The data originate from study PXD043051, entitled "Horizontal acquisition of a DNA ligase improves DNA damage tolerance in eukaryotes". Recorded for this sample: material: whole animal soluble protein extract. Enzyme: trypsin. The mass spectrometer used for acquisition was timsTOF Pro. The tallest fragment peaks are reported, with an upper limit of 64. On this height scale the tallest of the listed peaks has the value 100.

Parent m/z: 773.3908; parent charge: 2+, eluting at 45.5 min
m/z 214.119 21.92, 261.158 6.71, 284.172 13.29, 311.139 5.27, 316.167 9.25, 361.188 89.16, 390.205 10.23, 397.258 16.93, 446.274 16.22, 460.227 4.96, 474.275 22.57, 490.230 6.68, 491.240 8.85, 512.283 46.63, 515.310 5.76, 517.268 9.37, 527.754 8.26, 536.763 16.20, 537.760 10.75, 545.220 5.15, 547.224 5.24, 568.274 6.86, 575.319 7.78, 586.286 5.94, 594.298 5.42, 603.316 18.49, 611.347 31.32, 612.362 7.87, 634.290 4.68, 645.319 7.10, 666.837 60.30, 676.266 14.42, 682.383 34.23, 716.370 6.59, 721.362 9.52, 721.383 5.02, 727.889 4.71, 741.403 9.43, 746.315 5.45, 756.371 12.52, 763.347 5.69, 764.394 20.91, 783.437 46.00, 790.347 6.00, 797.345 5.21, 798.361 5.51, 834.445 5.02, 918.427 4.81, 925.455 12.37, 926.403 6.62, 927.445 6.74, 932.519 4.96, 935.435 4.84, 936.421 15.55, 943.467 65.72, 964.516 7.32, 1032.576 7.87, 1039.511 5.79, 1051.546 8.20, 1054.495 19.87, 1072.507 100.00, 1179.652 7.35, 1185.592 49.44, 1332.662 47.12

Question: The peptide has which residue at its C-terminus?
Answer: That is lysine (K).

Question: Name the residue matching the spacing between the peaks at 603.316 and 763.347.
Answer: The residue matching the gap of 160.031 is cysteine (C) with carbamidomethylation, residue mass 160.031.

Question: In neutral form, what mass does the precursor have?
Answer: 1544.767 Da. Working: subtract the proton mass 1.00728 from the m/z, then multiply by 2.

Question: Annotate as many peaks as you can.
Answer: {"y9": 1072.507, "b3": 361.188, "y8": 943.467, "y11++": 666.837, "y10": 1185.592, "y11": 1332.662, "y4": 512.283, "y7": 783.437, "y6": 682.383, "y5": 611.347, "b4": 474.275, "b2": 214.119, "prec-H2O++": 764.394, "y9-H2O": 1054.495, "b5": 603.316, "y3": 397.258, "a4": 446.274, "y9++": 536.763, "y2": 284.172, "y8-H2O": 925.455, "internal FIE": 390.205, "y9-H2O++": 527.754, "a5": 575.319, "internal FI": 261.158, "y12++": 716.370, "b5-NH3": 586.286, "b6": 763.347, "b6-NH3": 746.315, "b8": 935.435}

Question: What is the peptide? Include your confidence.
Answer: NVFIEC[+57.0215]TAVDLHK, 0.99

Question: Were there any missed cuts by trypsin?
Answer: No.

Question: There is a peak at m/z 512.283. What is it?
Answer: The peak at m/z 512.283 is assigned to y4, which represents the last 4 residues (DLHK), charge 1+.

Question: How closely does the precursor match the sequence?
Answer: m/z calculated: 773.3901. Resulting error: +0.9 ppm.